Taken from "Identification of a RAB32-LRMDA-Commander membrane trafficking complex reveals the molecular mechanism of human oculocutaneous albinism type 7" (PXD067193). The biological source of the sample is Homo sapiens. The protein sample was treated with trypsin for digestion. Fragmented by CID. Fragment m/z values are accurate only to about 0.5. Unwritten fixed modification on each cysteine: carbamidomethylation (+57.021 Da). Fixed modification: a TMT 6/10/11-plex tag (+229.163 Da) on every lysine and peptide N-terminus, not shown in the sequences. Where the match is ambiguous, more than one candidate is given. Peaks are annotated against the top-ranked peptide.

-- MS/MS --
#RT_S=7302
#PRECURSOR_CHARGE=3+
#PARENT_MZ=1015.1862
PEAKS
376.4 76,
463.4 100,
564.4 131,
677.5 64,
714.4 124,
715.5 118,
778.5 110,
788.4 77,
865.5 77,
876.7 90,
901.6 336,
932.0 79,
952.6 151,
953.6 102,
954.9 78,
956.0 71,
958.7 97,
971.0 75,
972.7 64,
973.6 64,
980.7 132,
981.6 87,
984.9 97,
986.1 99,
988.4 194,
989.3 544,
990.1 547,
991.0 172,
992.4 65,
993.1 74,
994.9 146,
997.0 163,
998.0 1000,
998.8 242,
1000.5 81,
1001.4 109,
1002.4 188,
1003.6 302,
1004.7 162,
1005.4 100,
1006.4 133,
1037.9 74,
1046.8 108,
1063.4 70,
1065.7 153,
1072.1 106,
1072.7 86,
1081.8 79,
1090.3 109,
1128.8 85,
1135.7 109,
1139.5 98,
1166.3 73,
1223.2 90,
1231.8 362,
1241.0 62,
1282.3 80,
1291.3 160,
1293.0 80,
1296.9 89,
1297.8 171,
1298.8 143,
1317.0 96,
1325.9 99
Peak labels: 376.4 y1 +K, 463.4 y2 +S, 564.4 y3 +T, 677.5 y4 +L, 778.5 y5 +T, 865.5 y6 +S, 952.6 y7 +S, 1065.7 y8 +L, 1293.0 y10 +NI, 1072.1 y18++, 1128.8 y19++ +L, 788.4 b5, 901.6 b6 +L, 988.4 b7 +S, 1135.7 b8 +F, 876.7 b14++, 990.1 b16++ +NI, 1046.8 b17++ +L, 1090.3 b18++ +S, 1291.3 b22++, 1231.8 b21-H2O++, 1282.3 b22-H2O++, 1325.9 b23-H2O++, 953.6 y7 13C
Leading candidate: EDSNILSFDSDGNQNILSSTLTSK
How sure: secure, 99%
Also possible: none close
PTMs: only the fixed ones | Calculated monoisotopic mass: 3042.5399 Da | Matched intensity: 38% | Bonds covered: 13 of 23 | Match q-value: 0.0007 | Protein match: Bridge-like lipid transfer protein family member 3B (BLTP3B, A0JNW5) | Protein positions: 1015-1038 | Order taken from the database: E1-I5, D9-Q14, N15-I16